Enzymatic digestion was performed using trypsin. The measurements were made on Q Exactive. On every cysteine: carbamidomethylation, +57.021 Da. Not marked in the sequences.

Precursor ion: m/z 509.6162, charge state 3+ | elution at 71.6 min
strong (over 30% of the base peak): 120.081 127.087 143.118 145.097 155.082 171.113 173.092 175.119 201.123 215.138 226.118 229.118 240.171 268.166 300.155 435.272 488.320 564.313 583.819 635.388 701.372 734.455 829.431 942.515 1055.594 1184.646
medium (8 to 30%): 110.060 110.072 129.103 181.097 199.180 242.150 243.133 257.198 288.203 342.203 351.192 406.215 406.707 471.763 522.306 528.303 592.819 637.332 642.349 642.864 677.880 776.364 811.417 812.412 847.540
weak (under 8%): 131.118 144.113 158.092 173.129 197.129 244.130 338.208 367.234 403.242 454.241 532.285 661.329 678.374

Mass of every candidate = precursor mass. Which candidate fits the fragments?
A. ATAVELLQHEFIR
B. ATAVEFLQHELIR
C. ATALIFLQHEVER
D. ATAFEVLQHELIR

A, namely ATAVELLQHEFIR. Ion types: b and y; matched: 16 for A, 10 for B, 5 for C and 6 for D.

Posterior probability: 99%
Fragment assignments:
175.119: y1
288.203: y2
435.272: y3
564.313: y4
701.372: y5
351.192: y5++
829.431: y6
942.515: y7
471.763: y7++
1055.594: y8
528.303: y8++
1184.646: y9
592.819: y9++
677.880: y11++
173.092: b2
244.130: b3
158.092: y1-NH3
811.417: y6-H2O
812.412: y6-NH3
406.215: y6-H2O++
406.707: y6-NH3++
583.819: y9-H2O++
155.082: b2-H2O
226.118: b3-H2O
145.097: a2
143.118: AV-CO internal
171.113: AV internal
201.123: VE-CO internal
215.138: EL-CO internal
229.118: VE internal
242.150: LQ internal
243.133: EL internal
300.155: AVE internal
342.203: VEL internal
110.072: Imm-H
120.081: Imm-F